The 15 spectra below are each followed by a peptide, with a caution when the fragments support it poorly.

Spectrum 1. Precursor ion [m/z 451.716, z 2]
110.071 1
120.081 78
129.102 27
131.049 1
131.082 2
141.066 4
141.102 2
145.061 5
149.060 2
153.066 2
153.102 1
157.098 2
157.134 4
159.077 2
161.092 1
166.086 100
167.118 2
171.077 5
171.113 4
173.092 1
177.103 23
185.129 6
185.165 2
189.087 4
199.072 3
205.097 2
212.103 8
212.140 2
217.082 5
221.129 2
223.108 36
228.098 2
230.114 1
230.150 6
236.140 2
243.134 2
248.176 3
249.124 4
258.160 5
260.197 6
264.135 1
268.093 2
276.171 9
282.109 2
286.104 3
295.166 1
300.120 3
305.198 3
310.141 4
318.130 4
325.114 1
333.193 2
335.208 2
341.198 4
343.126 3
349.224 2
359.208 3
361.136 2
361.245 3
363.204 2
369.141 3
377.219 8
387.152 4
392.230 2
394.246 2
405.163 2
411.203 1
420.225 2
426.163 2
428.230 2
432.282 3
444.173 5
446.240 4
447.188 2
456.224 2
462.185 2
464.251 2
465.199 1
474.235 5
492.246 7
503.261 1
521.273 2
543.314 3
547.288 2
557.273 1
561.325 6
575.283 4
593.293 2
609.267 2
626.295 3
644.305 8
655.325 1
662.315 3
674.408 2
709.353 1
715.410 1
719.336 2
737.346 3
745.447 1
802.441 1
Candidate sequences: {"KFSTESFG": "80%", "none of these": "20%"}
Precursor neutral mass: 901.417 Da
Assigned peaks: 120.081 is imm. F | 205.097 is y2-H2O | 223.108 is y2 | 248.176 is a2 | 258.160 is b2-H2O | 276.171 is b2 | 300.120 is int(STE-H2O) | 310.141 is y3 | 318.130 is int(STE) | 335.208 is a3 | 363.204 is b3 | 405.163 is int(STES) | 446.240 is b4-H2O | 464.251 is b4 | 465.199 is int(FSTE) | 575.283 is b5-H2O | 593.293 is b5 | 662.315 is b6-H2O

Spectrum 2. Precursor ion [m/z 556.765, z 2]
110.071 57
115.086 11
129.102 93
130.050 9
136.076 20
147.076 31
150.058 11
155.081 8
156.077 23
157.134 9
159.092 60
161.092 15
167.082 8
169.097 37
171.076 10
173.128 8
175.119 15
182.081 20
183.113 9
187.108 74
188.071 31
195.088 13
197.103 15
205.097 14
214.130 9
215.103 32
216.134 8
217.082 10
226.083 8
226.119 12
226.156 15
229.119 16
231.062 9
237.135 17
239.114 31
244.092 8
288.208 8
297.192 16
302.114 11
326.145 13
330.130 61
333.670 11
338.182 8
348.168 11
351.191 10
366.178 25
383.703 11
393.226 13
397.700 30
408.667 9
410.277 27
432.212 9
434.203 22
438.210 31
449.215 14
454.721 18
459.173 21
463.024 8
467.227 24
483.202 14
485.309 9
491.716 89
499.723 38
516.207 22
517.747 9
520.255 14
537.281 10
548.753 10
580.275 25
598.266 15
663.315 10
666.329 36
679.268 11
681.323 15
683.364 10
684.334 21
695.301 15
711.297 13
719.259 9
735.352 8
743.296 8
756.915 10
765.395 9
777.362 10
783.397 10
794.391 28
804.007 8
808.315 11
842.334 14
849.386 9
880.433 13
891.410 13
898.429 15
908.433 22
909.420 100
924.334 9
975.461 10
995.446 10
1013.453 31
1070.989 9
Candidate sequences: {"HGRVSEQNW": "95%"}
Calculated mass: 1111.5159 Da; Intensity explained: 18%; Protein match: Serine carboxypeptidase ctsa-3.1 (ctsa-3.1, P52716); Precursor neutral mass: 1111.515 Da; Stretches of unproven order: V4-E6
Assigned peaks: 110.071 is imm. H | 159.092 is imm. W | 195.088 is b2 | 205.097 is y1 | 302.114 is y2-NH3 | 333.670 is b6++ | 351.191 is b3 | 397.700 is b7++ | 454.721 is b8++ | 666.329 is b6 | 777.362 is b7-NH3 | 794.391 is b7 | 880.433 is a8 | 891.410 is b8-NH3 | 908.433 is b8 | 975.461 is y8

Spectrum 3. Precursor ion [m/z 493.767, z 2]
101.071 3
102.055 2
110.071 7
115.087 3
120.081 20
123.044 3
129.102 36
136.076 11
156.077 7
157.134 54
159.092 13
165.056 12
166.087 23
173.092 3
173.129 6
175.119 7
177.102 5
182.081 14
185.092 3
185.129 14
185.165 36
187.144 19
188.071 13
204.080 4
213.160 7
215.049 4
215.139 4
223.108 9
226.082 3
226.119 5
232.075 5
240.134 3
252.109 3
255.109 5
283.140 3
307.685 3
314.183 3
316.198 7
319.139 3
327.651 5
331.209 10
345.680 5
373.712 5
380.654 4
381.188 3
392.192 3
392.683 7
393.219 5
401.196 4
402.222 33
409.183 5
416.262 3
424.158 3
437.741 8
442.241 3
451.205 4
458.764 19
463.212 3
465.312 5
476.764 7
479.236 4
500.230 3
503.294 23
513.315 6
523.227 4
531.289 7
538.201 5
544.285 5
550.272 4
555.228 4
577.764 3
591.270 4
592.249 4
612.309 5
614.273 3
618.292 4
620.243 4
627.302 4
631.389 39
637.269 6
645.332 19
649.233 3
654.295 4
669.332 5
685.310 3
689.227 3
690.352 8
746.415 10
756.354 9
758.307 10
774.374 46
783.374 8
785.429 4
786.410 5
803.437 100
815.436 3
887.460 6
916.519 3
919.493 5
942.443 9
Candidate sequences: no confident match
Precursor neutral mass: 985.519 Da

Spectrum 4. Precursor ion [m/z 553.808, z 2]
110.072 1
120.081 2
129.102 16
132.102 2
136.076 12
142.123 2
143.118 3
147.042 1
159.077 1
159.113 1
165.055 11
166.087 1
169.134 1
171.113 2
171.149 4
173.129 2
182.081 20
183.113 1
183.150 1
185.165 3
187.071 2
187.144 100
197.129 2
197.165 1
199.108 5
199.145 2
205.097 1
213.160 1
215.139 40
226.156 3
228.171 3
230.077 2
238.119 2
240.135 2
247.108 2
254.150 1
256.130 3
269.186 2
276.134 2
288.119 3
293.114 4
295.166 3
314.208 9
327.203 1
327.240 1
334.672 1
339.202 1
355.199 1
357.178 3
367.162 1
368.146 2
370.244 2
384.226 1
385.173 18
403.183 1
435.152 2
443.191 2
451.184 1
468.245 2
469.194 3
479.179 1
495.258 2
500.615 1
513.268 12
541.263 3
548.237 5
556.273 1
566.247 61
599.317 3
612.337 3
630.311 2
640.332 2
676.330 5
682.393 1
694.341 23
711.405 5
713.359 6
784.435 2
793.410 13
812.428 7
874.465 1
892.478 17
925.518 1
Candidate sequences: {"TLVVKPTGEY": "99%"}
Calculated mass: 1105.6019 Da; Intensity explained: 74%; Protein match: Calnexin (cnx-1, P34652); Precursor neutral mass: 1105.601 Da; Stretches of unproven order: T1-L2, G8-E9
Assigned peaks: 136.076 is imm. Y | 159.077 is int(TG) | 171.113 is int(PT-CO) | 171.149 is int(VV-CO) | 182.081 is y1 | 185.165 is int(LV-CO) | 187.071 is int(GE) | 187.144 is a2 | 197.129 is b2-H2O | 199.108 is int(PT) | 199.145 is int(VV) | 213.160 is int(LV) | 215.139 is b2 | 226.156 is int(KP) | 228.171 is int(VK) | 238.119 is int(PTG-H2O) | 256.130 is int(PTG) | 288.119 is int(TGE) | 293.114 is y2-H2O | 314.208 is b3 | 327.203 is int(KPT) | 327.240 is int(VVK) | 368.146 is y3 | 384.226 is int(KPTG) | 385.173 is int(PTGE) | 451.184 is y4-H2O | 469.194 is y4 | 548.237 is y5-H2O | 566.247 is y5 | 676.330 is y6-H2O | 694.341 is y6 | 793.410 is y7 | 874.465 is y8-H2O | 892.478 is y8

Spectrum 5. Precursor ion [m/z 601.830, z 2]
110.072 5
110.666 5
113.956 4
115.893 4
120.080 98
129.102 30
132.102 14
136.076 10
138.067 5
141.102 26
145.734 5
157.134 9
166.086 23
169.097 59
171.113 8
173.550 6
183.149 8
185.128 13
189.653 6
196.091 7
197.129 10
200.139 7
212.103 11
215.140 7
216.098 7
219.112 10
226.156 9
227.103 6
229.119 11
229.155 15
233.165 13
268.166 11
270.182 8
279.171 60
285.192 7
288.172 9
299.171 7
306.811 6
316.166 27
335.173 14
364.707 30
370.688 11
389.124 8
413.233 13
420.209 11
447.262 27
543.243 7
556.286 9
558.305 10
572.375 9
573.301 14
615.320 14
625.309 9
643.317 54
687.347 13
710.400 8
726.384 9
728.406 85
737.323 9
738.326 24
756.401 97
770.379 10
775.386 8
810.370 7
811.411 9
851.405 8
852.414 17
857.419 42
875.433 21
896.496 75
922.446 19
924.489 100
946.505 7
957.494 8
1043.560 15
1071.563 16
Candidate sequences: {"IGDRNSIPAFL": "95%"}
Calculated mass: 1201.6455 Da; Intensity explained: 49%; Protein match: MAD (Yeast Mitosis arrest DeFicient) related (mdf-1, G5EFM0); Precursor neutral mass: 1201.645 Da; Stretches of unproven order: I1-G2, D3-N5, P8-A9
Assigned peaks: 120.080 is imm. F | 132.102 is y1 | 171.113 is b2 | 279.171 is y2 | 316.166 is int(PAF) | 447.262 is y4 | 556.286 is b5 | 615.320 is a6 | 625.309 is b6-H2O | 643.317 is b6 | 728.406 is a7 | 756.401 is b7 | 896.496 is a9 | 924.489 is b9 | 1043.560 is a10 | 1071.563 is b10

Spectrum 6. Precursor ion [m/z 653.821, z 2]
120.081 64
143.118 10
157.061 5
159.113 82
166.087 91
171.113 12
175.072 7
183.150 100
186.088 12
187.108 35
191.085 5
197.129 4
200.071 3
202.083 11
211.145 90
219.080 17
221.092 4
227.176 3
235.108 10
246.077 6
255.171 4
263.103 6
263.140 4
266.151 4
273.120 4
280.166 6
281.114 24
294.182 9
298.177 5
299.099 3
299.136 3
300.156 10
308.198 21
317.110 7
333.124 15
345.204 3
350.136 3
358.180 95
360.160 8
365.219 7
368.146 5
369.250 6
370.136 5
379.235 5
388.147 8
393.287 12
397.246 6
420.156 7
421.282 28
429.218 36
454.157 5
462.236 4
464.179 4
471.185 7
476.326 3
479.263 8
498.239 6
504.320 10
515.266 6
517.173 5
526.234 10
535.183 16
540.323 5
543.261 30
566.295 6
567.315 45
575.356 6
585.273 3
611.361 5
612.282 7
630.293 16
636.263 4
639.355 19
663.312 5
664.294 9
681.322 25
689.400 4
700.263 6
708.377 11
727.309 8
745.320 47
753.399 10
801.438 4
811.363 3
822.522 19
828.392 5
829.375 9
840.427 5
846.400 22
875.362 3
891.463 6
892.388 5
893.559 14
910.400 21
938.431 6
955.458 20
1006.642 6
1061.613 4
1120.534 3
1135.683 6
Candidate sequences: {"SVPLPIM[Oxidation]ANSDF": "95%"}
Calculated mass: 1305.6275 Da; Intensity explained: 47%; Protein match: Large ribosomal subunit protein uL4 (rpl-4, O02056); Precursor neutral mass: 1305.627 Da; Stretches of unproven order: S1-V2, P3-L4, P5-I6, M7-N9
Assigned peaks: 120.081 is imm. F | 159.113 is a2 | 166.087 is y1 | 187.108 is b2 | 263.103 is y2-H2O | 266.151 is b3-H2O | 273.120 is int(ANS) | 281.114 is y2 | 299.099 is int(NSD-H2O) | 308.198 is int(PLP) | 317.110 is int(NSD) | 333.124 is int(M[Oxidation]AN) | 350.136 is y3-H2O | 358.180 is int(PIM[Oxidation]) | 368.146 is y3 | 369.250 is a4 | 379.235 is b4-H2O | 388.147 is int(ANSD) | 397.246 is b4 | 420.156 is int(M[Oxidation]ANS) | 421.282 is int(PLPI) | 429.218 is int(PIM[Oxidation]A) | 464.179 is y4-H2O | 543.261 is int(PIM[Oxidation]AN) | 630.293 is int(PIM[Oxidation]ANS) | 636.263 is y6-CH4SO | 639.355 is int(PLPIM[Oxidation]A) | 700.263 is y6 | 846.400 is y8-CH4SO | 892.388 is y8-H2O | 910.400 is y8 | 1120.534 is y10

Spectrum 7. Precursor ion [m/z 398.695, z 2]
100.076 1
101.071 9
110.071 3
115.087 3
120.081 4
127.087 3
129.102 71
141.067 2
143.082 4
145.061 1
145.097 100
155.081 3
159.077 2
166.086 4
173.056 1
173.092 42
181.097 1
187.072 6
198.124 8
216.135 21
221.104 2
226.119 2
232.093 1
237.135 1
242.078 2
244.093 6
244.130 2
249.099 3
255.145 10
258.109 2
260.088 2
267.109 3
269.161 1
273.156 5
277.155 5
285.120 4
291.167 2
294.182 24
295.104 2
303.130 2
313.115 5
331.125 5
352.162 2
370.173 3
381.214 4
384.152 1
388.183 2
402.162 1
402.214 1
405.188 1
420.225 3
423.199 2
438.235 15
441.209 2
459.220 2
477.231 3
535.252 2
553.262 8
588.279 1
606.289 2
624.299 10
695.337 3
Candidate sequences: {"TAADGSKF": "99%"}
Calculated mass: 795.3763 Da; Intensity explained: 68%; Protein match: Probable aconitate hydratase, mitochondrial (aco-2, P34455); Precursor neutral mass: 795.375 Da; Stretches of unproven order: none
Assigned peaks: 115.087 is int(AA-CO) | 120.081 is imm. F | 143.082 is int(AA) | 145.061 is int(GS) | 145.097 is a2 | 155.081 is b2-H2O | 159.077 is int(AD-CO) | 166.086 is y1 | 173.056 is int(DG) | 173.092 is b2 | 187.072 is int(AD) | 216.135 is a3 | 226.119 is b3-H2O | 242.078 is int(DGS-H2O) | 244.093 is int(ADG) | 244.130 is b3 | 255.145 is int(GSK-H2O) | 258.109 is int(AAD) | 260.088 is int(DGS) | 273.156 is int(GSK) | 277.155 is y2-NH3 | 294.182 is y2 | 331.125 is int(ADGS) | 381.214 is y3 | 388.183 is int(DGSK) | 420.225 is y4-H2O | 438.235 is y4 | 535.252 is y5-H2O | 553.262 is y5 | 606.289 is y6-H2O | 624.299 is y6 | 695.337 is y7

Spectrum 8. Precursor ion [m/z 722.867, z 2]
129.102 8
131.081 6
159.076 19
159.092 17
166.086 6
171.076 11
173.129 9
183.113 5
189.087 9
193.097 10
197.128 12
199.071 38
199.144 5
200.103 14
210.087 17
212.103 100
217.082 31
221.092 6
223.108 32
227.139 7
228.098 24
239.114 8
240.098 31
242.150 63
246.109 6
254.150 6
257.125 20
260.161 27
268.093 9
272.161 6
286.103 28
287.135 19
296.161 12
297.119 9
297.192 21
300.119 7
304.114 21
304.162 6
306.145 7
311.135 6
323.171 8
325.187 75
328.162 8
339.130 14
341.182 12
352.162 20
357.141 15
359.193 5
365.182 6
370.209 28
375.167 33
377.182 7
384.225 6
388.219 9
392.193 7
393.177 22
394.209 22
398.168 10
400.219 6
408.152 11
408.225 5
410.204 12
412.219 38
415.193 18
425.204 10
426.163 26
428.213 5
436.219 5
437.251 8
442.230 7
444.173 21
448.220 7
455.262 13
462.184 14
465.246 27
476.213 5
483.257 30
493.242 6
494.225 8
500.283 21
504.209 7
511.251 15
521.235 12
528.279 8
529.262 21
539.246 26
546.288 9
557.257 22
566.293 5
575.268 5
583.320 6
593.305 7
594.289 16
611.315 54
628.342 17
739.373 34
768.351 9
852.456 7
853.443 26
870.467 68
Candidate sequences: {"GTSESIPNISAQQL": "99%"}
Calculated mass: 1443.7205 Da; Intensity explained: 25%; Protein match: Cytochrome b-c1 complex subunit 1, mitochondrial (ucr-1, P98080); Precursor neutral mass: 1443.719 Da; Stretches of unproven order: G1-T2, E4-S5, P7-I9, S10-A11, Q13-L14
Assigned peaks: 131.081 is a2 | 159.076 is b2 | 228.098 is b3-H2O | 242.150 is y2-H2O | 246.109 is b3 | 260.161 is y2 | 357.141 is b4-H2O | 370.209 is y3-H2O | 388.219 is y3 | 442.230 is y4-NH3 | 444.173 is b5-H2O | 462.184 is b5 | 528.279 is y5-H2O | 529.262 is y5-NH3 | 546.288 is y5 | 557.257 is b6-H2O | 575.268 is b6 | 768.351 is b8-H2O | 852.456 is y8-H2O | 853.443 is y8-NH3 | 870.467 is y8

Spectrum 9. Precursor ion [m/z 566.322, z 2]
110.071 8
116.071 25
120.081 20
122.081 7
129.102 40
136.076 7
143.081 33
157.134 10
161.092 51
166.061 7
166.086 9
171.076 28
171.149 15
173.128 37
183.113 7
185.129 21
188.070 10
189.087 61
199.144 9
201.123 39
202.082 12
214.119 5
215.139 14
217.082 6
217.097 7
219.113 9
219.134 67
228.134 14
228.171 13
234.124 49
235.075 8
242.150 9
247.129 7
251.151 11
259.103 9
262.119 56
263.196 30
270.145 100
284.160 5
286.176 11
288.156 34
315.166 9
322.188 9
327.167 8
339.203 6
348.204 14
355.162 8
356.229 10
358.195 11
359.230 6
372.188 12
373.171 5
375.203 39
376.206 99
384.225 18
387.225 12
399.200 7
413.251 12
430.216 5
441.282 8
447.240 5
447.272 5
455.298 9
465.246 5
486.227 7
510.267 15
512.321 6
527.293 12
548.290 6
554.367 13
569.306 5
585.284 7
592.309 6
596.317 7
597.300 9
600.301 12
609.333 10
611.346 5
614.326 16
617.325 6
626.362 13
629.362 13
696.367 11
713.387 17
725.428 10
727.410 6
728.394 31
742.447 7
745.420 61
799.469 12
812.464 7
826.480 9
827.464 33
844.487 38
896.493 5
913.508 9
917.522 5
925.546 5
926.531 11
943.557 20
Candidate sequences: {"STVVKNLGNSL": "99%"}
Calculated mass: 1130.6295 Da; Intensity explained: 48%; Protein match: Methylcrotonoyl-CoA carboxylase subunit alpha, mitochondrial (mccc-1, O45430); Precursor neutral mass: 1130.629 Da; Stretches of unproven order: S1-T2, S10-L11
Assigned peaks: 161.092 is a2 | 171.076 is b2-H2O | 171.149 is int(VV-CO) | 189.087 is b2 | 199.144 is int(VV) | 201.123 is y2-H2O | 202.082 is int(NS) | 219.134 is y2 | 228.134 is int(NL) | 228.171 is int(VK) | 259.103 is int(GNS) | 270.145 is b3-H2O | 288.156 is b3 | 315.166 is y3-H2O | 356.229 is int(KNL) | 359.230 is a4 | 372.188 is y4-H2O | 373.171 is y4-NH3 | 387.225 is b4 | 399.200 is int(NLGN) | 413.251 is int(KNLG) | 441.282 is int(VVKN) | 455.298 is int(VKNL) | 600.301 is y6-NH3 | 611.346 is b6-H2O | 617.325 is y6 | 629.362 is b6 | 727.410 is y7-H2O | 728.394 is y7-NH3 | 742.447 is b7 | 745.420 is y7 | 799.469 is b8 | 826.480 is y8-H2O | 827.464 is y8-NH3 | 844.487 is y8 | 913.508 is b9 | 925.546 is y9-H2O | 926.531 is y9-NH3 | 943.557 is y9

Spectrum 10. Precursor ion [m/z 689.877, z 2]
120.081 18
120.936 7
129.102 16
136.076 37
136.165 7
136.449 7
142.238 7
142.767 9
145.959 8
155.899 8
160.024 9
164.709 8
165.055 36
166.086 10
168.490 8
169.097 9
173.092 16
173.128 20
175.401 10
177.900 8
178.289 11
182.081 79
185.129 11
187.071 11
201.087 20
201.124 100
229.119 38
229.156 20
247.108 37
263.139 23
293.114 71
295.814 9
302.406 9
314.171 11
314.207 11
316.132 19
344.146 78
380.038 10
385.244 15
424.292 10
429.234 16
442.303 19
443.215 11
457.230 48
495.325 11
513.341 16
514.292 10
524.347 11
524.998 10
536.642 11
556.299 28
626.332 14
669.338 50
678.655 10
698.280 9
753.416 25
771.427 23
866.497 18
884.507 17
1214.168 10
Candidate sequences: {"DLDLVKSILAEY": "99%"}
Calculated mass: 1377.7391 Da; Intensity explained: 56%; Protein match: Developmentally-regulated GTP-binding protein 1 (CELE_T28D6.6, G5EGL2); Precursor neutral mass: 1377.739 Da; Stretches of unproven order: D1-L2, K6-S7, L9-E11
Assigned peaks: 136.076 is imm. Y | 173.092 is int(AE-CO) | 182.081 is y1 | 185.129 is int(LA) | 201.087 is int(AE) | 201.124 is a2 | 229.119 is b2 | 293.114 is y2-H2O | 314.171 is int(LAE) | 314.207 is int(SIL) | 344.146 is b3 | 385.244 is int(SILA) | 429.234 is a4 | 442.303 is int(KSIL) | 457.230 is b4 | 556.299 is b5 | 753.416 is b7-H2O | 771.427 is b7 | 866.497 is b8-H2O | 884.507 is b8

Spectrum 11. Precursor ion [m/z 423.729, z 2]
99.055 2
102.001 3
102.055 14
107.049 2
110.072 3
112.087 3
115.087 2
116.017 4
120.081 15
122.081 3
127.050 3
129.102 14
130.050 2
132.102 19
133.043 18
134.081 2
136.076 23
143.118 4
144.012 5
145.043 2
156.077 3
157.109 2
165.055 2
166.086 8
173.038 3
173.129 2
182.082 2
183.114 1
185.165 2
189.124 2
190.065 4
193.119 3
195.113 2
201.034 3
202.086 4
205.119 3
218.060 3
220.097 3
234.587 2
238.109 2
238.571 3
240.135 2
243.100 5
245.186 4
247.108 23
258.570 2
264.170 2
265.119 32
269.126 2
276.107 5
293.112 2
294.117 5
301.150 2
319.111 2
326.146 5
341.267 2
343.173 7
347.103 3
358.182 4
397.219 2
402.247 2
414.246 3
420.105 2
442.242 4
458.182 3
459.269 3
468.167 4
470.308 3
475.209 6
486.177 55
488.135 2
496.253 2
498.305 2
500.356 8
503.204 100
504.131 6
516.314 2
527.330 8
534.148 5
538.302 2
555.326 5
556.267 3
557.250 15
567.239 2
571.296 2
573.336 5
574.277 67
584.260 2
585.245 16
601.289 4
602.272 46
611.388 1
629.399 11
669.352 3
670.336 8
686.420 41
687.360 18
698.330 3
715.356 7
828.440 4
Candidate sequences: {"C[Carbamidomethyl]GERVIL": "95%"}
Calculated mass: 845.4429 Da; Intensity explained: 60%; Protein match: Probable splicing factor, arginine/serine-rich 2 (rsp-2, Q23120); Precursor neutral mass: 845.443 Da; Stretches of unproven order: none
Assigned peaks: 102.055 is imm. E | 112.087 is imm. R-NH3 | 132.102 is y1 | 133.043 is a1 | 190.065 is a2 | 218.060 is b2 | 243.100 is b4-H2O++ | 245.186 is y2 | 319.111 is a3 | 343.173 is int(GER) | 347.103 is b3 | 358.182 is b6++ | 442.242 is int(GERV) | 475.209 is a4 | 486.177 is b4-NH3 | 498.305 is int(ERVI) | 500.356 is y4 | 503.204 is b4 | 574.277 is a5 | 584.260 is b5-H2O | 585.245 is b5-NH3 | 602.272 is b5 | 611.388 is y5-H2O | 629.399 is y5 | 686.420 is y6 | 687.360 is a6 | 698.330 is b6-NH3 | 715.356 is b6

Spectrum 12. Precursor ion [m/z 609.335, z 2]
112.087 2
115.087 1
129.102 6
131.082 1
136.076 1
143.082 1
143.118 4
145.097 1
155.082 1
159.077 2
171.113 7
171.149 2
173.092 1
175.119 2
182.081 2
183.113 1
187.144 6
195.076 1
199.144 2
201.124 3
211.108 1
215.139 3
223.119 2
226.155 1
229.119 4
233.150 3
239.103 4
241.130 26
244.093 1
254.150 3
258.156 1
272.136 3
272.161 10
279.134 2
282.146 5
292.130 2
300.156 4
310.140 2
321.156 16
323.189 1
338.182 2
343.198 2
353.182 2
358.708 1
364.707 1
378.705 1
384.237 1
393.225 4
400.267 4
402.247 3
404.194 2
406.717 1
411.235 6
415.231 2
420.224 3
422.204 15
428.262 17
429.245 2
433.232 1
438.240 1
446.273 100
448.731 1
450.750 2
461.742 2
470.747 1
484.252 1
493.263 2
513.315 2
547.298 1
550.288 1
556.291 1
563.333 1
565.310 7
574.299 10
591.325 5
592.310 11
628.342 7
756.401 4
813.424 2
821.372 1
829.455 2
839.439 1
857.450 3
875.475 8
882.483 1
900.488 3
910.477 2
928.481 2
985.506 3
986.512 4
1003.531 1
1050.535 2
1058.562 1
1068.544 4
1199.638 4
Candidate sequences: no peptide assigned
Precursor neutral mass: 1216.655 Da

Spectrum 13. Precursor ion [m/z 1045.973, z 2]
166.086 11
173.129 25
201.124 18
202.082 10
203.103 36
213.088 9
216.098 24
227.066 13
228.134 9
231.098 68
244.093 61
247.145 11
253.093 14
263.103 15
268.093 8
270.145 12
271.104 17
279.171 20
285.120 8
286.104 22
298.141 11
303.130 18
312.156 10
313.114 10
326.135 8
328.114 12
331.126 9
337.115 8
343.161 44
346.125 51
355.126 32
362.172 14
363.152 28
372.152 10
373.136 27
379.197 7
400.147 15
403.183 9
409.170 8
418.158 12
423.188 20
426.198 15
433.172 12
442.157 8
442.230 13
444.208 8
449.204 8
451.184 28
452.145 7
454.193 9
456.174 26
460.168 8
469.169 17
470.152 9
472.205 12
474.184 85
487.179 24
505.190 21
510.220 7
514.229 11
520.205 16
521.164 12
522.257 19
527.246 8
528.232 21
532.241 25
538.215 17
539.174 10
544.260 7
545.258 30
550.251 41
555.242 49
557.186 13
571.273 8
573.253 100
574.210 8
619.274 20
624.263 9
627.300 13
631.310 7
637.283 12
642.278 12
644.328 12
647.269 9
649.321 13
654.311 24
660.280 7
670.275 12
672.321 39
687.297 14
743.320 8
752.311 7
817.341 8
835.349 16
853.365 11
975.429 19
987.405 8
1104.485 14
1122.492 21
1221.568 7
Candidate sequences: {"TEDQVVSTDFVSDTNSSIF": "99%"}
Calculated mass: 2089.9328 Da; Intensity explained: 51%; Precursor neutral mass: 2089.931 Da; Stretches of unproven order: T1-E2, S7-D9, S12-S17
Assigned peaks: 166.086 is y1 | 203.103 is a2 | 213.088 is b2-H2O | 231.098 is b2 | 279.171 is y2 | 285.120 is int(TNS-H2O) | 303.130 is int(TNS) | 313.114 is int(DTN-H2O) | 328.114 is b3-H2O | 331.126 is int(DTN) | 343.161 is int(DQV) | 346.125 is b3 | 355.126 is int(EDQ-H2O) | 362.172 is int(DFV) | 373.136 is int(EDQ) | 403.183 is int(VSTD) | 418.158 is int(SDTN) | 442.230 is int(DQVV) | 449.204 is int(DFVS) | 451.184 is int(STDF) | 456.174 is b4-H2O | 472.205 is int(EDQV) | 474.184 is b4 | 545.258 is a5 | 550.251 is y5-NH3 | 555.242 is b5-H2O | 573.253 is b5 | 644.328 is a6 | 654.311 is b6-H2O | 672.321 is b6 | 853.365 is y8-NH3 | 975.429 is b9 | 1104.485 is b10-H2O | 1122.492 is b10 | 1221.568 is b11

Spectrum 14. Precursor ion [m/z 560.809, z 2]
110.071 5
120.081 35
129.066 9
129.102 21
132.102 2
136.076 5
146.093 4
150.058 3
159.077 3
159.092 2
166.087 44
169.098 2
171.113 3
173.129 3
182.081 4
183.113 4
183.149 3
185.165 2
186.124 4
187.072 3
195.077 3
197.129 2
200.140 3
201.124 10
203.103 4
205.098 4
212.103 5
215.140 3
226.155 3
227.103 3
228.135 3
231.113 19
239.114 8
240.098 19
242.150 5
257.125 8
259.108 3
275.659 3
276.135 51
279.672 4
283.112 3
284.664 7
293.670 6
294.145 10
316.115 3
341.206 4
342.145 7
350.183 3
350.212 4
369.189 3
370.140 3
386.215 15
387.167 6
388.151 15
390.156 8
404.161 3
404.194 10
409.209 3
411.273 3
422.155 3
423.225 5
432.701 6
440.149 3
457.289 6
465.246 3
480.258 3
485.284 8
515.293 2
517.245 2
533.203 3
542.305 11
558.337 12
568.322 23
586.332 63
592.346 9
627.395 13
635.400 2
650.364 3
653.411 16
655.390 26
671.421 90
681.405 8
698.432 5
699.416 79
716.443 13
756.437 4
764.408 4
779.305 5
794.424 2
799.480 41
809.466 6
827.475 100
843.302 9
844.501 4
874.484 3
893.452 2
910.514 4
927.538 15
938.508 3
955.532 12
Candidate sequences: {"AGTRVTIQQF": "95%"}
Calculated mass: 1119.6037 Da; Intensity explained: 66%; Protein match: Vitellogenin-6 (vit-6, P18948); Precursor neutral mass: 1119.603 Da; Stretches of unproven order: A1-G2, T3-R4
Assigned peaks: 120.081 is imm. F | 129.066 is b2 | 159.077 is int(GT) | 166.087 is y1 | 173.129 is int(VT-CO) | 183.113 is int(VT-H2O) | 197.129 is int(TI-H2O) | 201.124 is int(VT) | 212.103 is b3-H2O | 215.140 is int(TI) | 242.150 is int(IQ) | 257.125 is int(QQ) | 276.135 is y2-H2O | 284.664 is b6-H2O++ | 293.670 is b6++ | 294.145 is y2 | 341.206 is b7-H2O++ | 350.212 is b7++ | 369.189 is b4-NH3 | 386.215 is b4 | 404.194 is y3-H2O | 457.289 is a5 | 485.284 is b5 | 558.337 is a6 | 568.322 is b6-H2O | 586.332 is b6 | 671.421 is a7 | 681.405 is b7-H2O | 699.416 is b7 | 799.480 is a8 | 809.466 is b8-H2O | 827.475 is b8 | 874.484 is y7-NH3 | 927.538 is a9 | 938.508 is b9-NH3 | 955.532 is b9

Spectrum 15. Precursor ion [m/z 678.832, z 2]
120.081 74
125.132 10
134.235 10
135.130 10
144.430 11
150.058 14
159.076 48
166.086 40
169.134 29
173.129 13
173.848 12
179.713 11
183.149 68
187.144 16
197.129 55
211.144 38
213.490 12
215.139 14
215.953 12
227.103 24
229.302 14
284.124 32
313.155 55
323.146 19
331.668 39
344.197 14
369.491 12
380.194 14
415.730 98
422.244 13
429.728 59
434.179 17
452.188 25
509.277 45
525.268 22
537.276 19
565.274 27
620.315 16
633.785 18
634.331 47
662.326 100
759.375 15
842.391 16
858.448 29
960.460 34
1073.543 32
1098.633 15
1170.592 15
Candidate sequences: {"DAPLENAHPVFF": "95%"}
Calculated mass: 1355.6510 Da; Intensity explained: 42%; Protein match: Translation initiation factor IF-2 (CELE_R07E5.6, Q21823); Precursor neutral mass: 1355.649 Da; Stretches of unproven order: D1-A2, E5-H8, P9-V10
Assigned peaks: 120.081 is imm. F | 159.076 is a2 | 166.086 is y1 | 284.124 is b3 | 313.155 is y2 | 323.146 is int(NAH) | 344.197 is int(PVF) | 452.188 is int(ENAH) | 509.277 is y4 | 525.268 is int(PLENA) | 537.276 is y9++ | 662.326 is int(PLENAH) | 960.460 is y8 | 1073.543 is y9 | 1170.592 is y10

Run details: Sampled organism(s): Caenorhabditis elegans. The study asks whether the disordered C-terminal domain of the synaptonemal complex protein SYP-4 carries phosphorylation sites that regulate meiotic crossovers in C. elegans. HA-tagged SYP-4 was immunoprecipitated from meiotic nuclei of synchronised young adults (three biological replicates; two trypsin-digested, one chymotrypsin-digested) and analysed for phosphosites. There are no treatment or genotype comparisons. Proteins were cut into peptides with chymotrypsin.